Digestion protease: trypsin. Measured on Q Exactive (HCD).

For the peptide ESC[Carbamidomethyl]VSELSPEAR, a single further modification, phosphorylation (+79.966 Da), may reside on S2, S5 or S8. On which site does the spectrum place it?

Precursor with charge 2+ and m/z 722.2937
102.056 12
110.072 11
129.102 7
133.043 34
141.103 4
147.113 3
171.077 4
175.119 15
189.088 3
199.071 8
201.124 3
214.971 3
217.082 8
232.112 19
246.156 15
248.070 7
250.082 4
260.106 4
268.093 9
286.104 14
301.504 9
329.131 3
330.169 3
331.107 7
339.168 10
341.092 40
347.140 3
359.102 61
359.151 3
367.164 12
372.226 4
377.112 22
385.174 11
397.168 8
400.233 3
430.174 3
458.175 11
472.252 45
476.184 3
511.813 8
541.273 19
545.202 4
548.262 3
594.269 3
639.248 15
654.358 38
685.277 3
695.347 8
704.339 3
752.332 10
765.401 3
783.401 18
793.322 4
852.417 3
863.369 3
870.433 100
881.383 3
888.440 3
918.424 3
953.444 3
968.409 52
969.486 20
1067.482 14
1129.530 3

Placement on S8 fits y5 at 639.248, y6 at 752.332 and y7 at 881.383; placement on S5 does not. Judged by b3 at 377.112, y5 at 639.248 and y8 at 968.409, the fit is to S8 and not to S2. Answer: S8 (ESC[Carbamidomethyl]VSELS[Phospho]PEAR).

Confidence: confident
Peak annotations: {"102.06": "a1", "133.04": "imm. C(cam)", "175.12": "y1", "189.09": "a2", "199.07": "b2-H2O", "217.08": "b2", "232.11": "int C[Carbamidomethyl]V-CO", "246.16": "y2", "248.07": "int SC[Carbamidomethyl]", "260.11": "int C[Carbamidomethyl]V", "329.13": "int SC[Carbamidomethyl]V-H2O", "330.17": "int SEL", "347.14": "int SC[Carbamidomethyl]V", "359.10": "b3-H2O", "377.11": "b3", "458.18": "b4-H2O", "472.25": "y4", "476.18": "b4", "541.27": "y5-H3PO4", "545.20": "b5-H2O", "639.25": "y5", "654.36": "y6-H3PO4", "752.33": "y6", "783.40": "y7-H3PO4", "863.37": "y7-H2O", "870.43": "y8-H3PO4", "881.38": "y7", "968.41": "y8", "1067.48": "y9", "1129.53": "y10-H3PO4"}